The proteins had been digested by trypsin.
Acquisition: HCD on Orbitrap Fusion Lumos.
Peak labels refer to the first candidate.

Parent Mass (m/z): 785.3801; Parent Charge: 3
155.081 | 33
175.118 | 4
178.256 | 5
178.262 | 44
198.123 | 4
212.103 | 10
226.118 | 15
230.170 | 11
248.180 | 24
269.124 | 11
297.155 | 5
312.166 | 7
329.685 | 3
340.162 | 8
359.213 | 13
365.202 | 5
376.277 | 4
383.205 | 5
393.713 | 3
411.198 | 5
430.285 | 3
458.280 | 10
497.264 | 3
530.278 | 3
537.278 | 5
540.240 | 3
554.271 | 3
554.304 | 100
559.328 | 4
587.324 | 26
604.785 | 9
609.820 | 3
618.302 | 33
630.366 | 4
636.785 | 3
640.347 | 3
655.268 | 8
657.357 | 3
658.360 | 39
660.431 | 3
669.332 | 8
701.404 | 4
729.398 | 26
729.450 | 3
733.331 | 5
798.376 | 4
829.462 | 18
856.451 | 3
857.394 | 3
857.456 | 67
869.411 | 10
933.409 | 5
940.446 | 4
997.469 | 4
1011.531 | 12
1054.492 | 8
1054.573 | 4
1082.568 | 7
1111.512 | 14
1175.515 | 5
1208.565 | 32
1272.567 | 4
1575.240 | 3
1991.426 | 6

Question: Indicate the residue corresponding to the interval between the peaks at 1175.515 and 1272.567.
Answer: Gap of 97.052 observed, consistent with residue mass 97.053 for proline (P).

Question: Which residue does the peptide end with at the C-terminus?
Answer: Residue: arginine (R).

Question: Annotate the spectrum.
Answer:
m/z 175.118: y1 +R
m/z 618.302: y5
m/z 733.331: y6 +D
m/z 933.409: y8 +AE
m/z 1175.515: y12
m/z 1272.567: y13 +P
m/z 636.785: y13^2
m/z 359.213: b1 +[+229.1629]-E
m/z 458.280: b2 +V
m/z 587.324: b3 +E
m/z 658.360: b4 +A
m/z 729.398: b5 +A
m/z 857.456: b7 +GA
m/z 1011.531: b9 +PG
m/z 1082.568: b10 +A
m/z 554.304: y5-CH4SO
m/z 669.332: y6-CH4SO
m/z 798.376: y7-CH4SO
m/z 869.411: y8-CH4SO
m/z 940.446: y9-CH4SO
m/z 997.469: y10-CH4SO
m/z 1054.492: y11-CH4SO
m/z 1111.512: y12-CH4SO
m/z 1208.565: y13-CH4SO
m/z 604.785: y13-CH4SO^2
m/z 640.347: b4-H2O
m/z 430.285: a2
m/z 559.328: a3
m/z 630.366: a4
m/z 701.404: a5
m/z 829.462: a7
m/z 1054.573: a10
m/z 212.103: PGG internal
m/z 226.118: GAP internal
m/z 269.124: PGGG internal
m/z 297.155: PAQ internal
m/z 340.162: PGGGA internal
m/z 411.198: PGGGAA internal
m/z 230.170: intact tag

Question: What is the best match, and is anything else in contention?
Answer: [+229.1629]-EVEAAGAPGAPGGGAAEDPAQM[+15.9949]R (prob. 99%)

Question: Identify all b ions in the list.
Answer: b1, b2, b3, b4, b5, b7, b9 and b10.